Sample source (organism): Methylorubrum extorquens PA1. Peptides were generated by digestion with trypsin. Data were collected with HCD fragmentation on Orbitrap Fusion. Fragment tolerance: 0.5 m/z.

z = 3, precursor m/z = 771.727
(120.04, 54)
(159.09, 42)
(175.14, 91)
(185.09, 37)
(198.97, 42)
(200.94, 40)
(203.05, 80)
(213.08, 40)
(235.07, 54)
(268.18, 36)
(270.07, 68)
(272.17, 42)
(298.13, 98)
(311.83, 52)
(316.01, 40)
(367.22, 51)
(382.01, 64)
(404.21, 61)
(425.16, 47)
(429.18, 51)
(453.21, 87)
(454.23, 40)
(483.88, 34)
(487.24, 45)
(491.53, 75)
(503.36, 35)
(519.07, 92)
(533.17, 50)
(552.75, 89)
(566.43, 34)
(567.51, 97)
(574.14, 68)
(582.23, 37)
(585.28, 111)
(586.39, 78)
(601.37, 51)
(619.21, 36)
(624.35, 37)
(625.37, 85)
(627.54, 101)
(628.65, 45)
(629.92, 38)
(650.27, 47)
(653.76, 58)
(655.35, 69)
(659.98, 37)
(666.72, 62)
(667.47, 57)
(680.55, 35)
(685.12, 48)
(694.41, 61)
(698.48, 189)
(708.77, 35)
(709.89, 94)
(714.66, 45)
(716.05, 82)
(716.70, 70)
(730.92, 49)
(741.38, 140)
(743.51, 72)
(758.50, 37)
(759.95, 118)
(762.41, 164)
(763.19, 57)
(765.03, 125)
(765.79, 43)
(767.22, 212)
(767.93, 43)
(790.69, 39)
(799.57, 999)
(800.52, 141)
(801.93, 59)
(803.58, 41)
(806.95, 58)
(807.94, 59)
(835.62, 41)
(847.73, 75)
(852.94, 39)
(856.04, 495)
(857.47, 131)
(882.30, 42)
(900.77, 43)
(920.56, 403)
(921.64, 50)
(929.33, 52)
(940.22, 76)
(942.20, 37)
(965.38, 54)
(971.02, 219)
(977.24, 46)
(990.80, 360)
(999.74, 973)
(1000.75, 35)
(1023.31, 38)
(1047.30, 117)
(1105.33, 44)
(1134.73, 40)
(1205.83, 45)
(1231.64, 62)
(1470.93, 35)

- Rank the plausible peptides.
  1) DSLGTELPIRPGELNWMTAGR (very strong)

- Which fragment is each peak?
  159.09 [Imm-W] | 175.14 [y1] | 185.09 [b2-H2O] | 203.05 [b2] | 298.13 [b3-H2O] | 316.01 [b3] | 404.21 [y4] | 567.51 [y10^2] | 585.28 [b6-H2O] | 694.41 [y12^2] | 698.48 [b7-H2O or y19-H2O^3] | 799.57 [y14^2] | 856.04 [y15^2] | 920.56 [y16^2] | 971.02 [y17^2] | 990.80 [y18-H2O^2] | 999.74 [y18^2] | 1047.30 [y19-H2O^2] | 1231.64 [y11]

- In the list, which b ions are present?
  b2 and b3.

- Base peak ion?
  m/z 799.57: y14^2, the last 14 residues (PIRPGELNWMTAGR), charge 2+.

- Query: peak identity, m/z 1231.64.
  Identity of m/z 1231.64: y11 - the last 11 residues (PGELNWMTAGR), charge 1+.